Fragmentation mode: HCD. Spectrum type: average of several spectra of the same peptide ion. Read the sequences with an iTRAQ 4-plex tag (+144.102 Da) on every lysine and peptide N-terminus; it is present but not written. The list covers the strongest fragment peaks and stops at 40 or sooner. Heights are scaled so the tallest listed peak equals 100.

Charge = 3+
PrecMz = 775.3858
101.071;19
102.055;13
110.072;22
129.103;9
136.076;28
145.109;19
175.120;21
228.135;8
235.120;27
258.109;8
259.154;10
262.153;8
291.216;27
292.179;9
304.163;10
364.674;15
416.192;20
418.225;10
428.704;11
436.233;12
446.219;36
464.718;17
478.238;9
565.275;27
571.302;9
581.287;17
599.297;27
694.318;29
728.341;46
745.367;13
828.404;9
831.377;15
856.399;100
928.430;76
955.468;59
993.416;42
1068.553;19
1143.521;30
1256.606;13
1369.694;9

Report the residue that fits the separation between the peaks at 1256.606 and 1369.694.
Between the peaks lies a gap of 113.088, matching leucine or isoleucine (L/I), for which the residue mass is 113.084.

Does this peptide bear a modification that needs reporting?
Nope.

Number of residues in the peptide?
The peptide has 18 residues.

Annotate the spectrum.
175.120 (y1); 304.163 (y2); 565.275 (y4); 694.318 (y5); 831.377 (y6); 416.192 (y6(2+)); 928.430 (y7); 464.718 (y7(2+)); 1143.521 (y9); 1256.606 (y10); 1369.694 (y11); 292.179 (b1); 436.233 (b3); 599.297 (b4); 728.341 (b5); 856.399 (b6); 955.468 (b7); 1068.553 (b8); 418.225 (b3-H2O); 581.287 (b4-H2O); 571.302 (a4); 828.404 (a6); 228.135 (internal-QV); 235.120 (internal-PH); 258.109 (internal-EQ); 101.071 (imm. Q); 102.055 (imm. E); 110.072 (imm. H); 136.076 (imm. Y); 145.109 (tag ion)

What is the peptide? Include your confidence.
FGSYEQVLISQPHEFNER
Certainty: 99%

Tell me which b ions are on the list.
b1, b3, b4, b5, b6, b7 and b8.